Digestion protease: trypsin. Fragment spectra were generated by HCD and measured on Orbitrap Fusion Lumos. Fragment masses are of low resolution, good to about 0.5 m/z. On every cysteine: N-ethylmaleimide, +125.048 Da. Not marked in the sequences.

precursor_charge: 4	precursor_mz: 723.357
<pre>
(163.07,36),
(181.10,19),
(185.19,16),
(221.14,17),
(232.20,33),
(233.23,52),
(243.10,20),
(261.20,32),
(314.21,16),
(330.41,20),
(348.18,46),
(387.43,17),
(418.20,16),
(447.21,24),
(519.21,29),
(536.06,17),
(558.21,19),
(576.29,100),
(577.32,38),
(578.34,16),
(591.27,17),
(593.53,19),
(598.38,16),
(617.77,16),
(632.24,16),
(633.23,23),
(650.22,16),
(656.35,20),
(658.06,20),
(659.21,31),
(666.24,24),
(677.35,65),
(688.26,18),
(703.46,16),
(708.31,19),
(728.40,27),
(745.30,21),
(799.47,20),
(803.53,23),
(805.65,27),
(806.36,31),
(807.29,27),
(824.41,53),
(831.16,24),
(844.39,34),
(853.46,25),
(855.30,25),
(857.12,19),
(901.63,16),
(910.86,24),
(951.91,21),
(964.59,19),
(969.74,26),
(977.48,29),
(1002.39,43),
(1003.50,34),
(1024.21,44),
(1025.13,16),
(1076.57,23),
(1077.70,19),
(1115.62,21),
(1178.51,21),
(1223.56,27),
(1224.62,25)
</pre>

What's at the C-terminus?
R = arginine.

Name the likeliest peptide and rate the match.
LFENQLVGPESIAHIGDVM[Oxidation]FTGTADGR [firm, 99%]

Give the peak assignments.
| m/z | ion |
|---|---|
| 232.20 | y2 |
| 233.23 | a2 |
| 243.10 | b2-18 |
| 261.20 | b2 |
| 418.20 | y4 |
| 519.21 | y5 |
| 576.29 | y6 |
| 577.32 | y6+i |
| 632.24 | b5 |
| 677.35 | y7 |
| 728.40 | b6-17 |
| 745.30 | b6 |
| 806.36 | y8-18 |
| 824.41 | y8 |
| 844.39 | b7 |
| 853.46 | b16(2+) |
| 901.63 | b8 |
| 910.86 | b17(2+) |
| 1024.21 | y20(2+) |

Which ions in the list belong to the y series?
y2, y4, y5, y6, y7, y8 and y20.